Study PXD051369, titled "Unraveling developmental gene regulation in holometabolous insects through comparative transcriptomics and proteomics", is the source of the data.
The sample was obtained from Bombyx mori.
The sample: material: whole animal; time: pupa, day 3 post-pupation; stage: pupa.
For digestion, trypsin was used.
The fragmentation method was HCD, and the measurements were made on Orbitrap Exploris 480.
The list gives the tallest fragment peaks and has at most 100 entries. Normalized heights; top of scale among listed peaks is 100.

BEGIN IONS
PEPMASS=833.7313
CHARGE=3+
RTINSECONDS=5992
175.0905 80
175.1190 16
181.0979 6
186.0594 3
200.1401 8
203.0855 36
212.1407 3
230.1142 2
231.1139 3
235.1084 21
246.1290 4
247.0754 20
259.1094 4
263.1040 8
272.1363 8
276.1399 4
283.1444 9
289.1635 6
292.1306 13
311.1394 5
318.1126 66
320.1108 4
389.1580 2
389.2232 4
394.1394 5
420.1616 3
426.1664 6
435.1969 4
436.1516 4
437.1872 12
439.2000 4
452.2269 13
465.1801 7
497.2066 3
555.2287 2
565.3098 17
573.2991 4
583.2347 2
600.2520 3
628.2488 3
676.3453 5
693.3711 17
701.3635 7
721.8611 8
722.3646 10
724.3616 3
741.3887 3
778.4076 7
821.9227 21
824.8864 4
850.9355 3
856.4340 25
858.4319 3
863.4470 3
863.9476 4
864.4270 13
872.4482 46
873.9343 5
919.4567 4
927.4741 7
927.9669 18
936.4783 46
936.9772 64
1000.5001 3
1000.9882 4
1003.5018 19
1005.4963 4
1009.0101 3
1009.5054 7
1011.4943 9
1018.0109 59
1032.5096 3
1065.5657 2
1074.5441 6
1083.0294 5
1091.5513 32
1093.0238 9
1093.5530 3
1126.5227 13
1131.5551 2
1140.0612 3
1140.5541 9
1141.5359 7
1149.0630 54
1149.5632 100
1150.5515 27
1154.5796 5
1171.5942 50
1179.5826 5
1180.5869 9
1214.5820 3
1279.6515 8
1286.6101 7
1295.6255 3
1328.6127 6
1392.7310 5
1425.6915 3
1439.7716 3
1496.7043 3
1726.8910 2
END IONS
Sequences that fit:
1. AMDFYQTSLRDPAFYQLYNR: 99%
Modified residues: none
Formula: C114H163N29O33S
Monoisotopic mass: 2498.1689 Da
Precursor error: +1.3 ppm
Cleavage: one end was not made by the enzyme
Fragment matches:
- 175.1190: y1
- 289.1635: y2
- 452.2269: y3
- 565.3098: y4
- 693.3711: y5
- 856.4340: y6
- 1003.5018: y7
- 1074.5441: y8
- 1171.5942: y9
- 1286.6101: y10
- 721.8611: y11^2+
- 778.4076: y12^2+
- 821.9227: y13^2+
- 872.4482: y14^2+
- 936.4783: y15^2+
- 1018.0109: y16^2+
- 1091.5513: y17^2+
- 1149.0630: y18^2+
- 1214.5820: y19^2+
- 203.0855: b2
- 318.1126: b3
- 465.1801: b4
- 628.2488: b5
- 1328.6127: b11
- 1496.7043: b13
- 272.1363: y2-NH3
- 435.1969: y3-NH3
- 676.3453: y5-NH3
- 1154.5796: y9-NH3
- 1425.6915: y11-NH3
- 863.4470: y14-H2O^2+
- 927.4741: y15-H2O^2+
- 927.9669: y15-NH3^2+
- 1009.0101: y16-H2O^2+
- 1009.5054: y16-NH3^2+
- 1083.0294: y17-NH3^2+
- 1140.0612: y18-H2O^2+
- 1140.5541: y18-NH3^2+
- 175.0905: a2
- 437.1872: a4
- 600.2520: a5
- 230.1142: internal-QT
- 235.1084: internal-DF-CO
- 247.0754: internal-MD
- 263.1040: internal-DF
- 283.1444: internal-FY-CO
- 292.1306: internal-YQ
- 311.1394: internal-FY
- 426.1664: internal-DFY
- 439.2000: internal-FYQ
- 722.3646: y11^2+ isotope
- 863.9476: y14-H2O^2+ isotope
- 936.9772: y15^2+ isotope
- 1149.5632: y18^2+ isotope